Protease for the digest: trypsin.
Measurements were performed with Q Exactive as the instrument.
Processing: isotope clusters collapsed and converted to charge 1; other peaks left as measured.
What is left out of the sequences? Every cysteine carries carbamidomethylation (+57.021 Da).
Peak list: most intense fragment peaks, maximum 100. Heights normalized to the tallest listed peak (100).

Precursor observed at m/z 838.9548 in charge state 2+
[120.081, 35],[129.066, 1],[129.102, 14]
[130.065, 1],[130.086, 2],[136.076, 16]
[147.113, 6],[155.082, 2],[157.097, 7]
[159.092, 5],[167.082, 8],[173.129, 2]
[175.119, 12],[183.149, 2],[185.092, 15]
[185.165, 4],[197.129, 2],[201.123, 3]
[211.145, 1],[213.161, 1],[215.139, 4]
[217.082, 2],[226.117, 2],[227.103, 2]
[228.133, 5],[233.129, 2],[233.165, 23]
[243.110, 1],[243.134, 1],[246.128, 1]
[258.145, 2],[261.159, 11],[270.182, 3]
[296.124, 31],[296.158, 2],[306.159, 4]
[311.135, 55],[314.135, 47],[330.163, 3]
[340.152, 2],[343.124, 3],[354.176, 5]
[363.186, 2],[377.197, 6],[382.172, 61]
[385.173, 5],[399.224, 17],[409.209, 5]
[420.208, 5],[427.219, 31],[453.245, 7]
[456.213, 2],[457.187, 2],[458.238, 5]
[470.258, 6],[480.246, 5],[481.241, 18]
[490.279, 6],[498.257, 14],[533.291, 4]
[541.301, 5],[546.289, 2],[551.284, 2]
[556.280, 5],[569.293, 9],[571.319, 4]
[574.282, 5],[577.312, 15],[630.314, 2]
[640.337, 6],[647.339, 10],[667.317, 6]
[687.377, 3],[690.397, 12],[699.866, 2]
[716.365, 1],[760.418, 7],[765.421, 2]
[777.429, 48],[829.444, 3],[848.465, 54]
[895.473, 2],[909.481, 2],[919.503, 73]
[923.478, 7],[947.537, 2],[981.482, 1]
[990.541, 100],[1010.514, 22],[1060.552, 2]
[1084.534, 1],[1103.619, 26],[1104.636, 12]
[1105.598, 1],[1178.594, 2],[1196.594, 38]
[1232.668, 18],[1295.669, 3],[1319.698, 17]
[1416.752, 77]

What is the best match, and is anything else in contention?
- FLPSEIAAASLSLAMR, probability 99%

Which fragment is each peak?
y1 175.12; y2 306.16; y3 377.20; y4 490.28; y5 577.31; y6 690.40; y7 777.43; y8 848.47; y9 919.50; y10 990.54; y11 1103.62; y12 1232.67; y13 1319.70; y14 1416.75; y15^2+ 765.42; b2 261.16; b5 574.28; b6 687.38; b8 829.44; b5-18 556.28; a2 233.17; a5 546.29; int PS-28 157.10; int PS-18 167.08; int SL-28 173.13; int LP-28 183.15; int PS 185.09; int SL 201.12; int LP 211.15; int EI-28 215.14; int SE 217.08; int EI 243.13; int PSE-18 296.12; int PSE 314.14; int SEI 330.16; int LPSE 427.22; int PSEIA 498.26; int PSEIAA 569.29; Imm-F 120.08

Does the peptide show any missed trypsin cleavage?
Missed cleavages: none.

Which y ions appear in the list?
y1, y2, y3, y4, y5, y6, y7, y8, y9, y10, y11, y12, y13, y14 and y15.

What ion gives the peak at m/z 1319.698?
At m/z 1319.698: y13, corresponding to the last 13 residues (SEIAAASLSLAMR), charge 1+.